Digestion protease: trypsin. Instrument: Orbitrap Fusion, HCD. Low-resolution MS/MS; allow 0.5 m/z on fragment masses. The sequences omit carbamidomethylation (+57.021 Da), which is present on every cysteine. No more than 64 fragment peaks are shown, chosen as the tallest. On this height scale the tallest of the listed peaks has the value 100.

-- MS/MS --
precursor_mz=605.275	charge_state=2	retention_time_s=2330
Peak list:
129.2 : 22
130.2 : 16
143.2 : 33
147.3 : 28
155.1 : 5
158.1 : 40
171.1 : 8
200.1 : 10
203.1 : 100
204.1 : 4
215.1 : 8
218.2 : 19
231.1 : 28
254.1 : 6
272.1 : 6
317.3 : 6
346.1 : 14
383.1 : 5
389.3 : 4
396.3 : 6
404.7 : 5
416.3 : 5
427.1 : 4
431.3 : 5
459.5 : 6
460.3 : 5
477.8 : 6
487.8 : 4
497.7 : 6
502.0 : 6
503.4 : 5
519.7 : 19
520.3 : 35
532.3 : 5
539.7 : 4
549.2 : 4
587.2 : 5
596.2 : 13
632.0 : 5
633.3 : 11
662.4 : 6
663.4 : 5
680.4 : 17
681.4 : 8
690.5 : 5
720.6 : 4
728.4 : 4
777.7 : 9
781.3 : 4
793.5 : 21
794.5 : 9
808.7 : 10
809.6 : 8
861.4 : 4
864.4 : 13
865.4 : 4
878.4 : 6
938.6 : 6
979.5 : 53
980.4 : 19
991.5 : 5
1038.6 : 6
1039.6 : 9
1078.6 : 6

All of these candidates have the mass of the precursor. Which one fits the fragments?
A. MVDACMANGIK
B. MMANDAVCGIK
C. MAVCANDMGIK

A

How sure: 98%
Peak identities: 203.1 -> a2, 979.5 -> y9, 147.3 -> y1, 231.1 -> b2, 129.2 -> y1-H2O, 793.5 -> y7, 980.4 -> y9 isotope, 346.1 -> b3, 596.2 -> parent-H2O 2+, 864.4 -> y8, 633.3 -> y6, 794.5 -> y7 isotope, 1078.6 -> y10, 431.3 -> y4, 549.2 -> a5, 539.7 -> y10 2+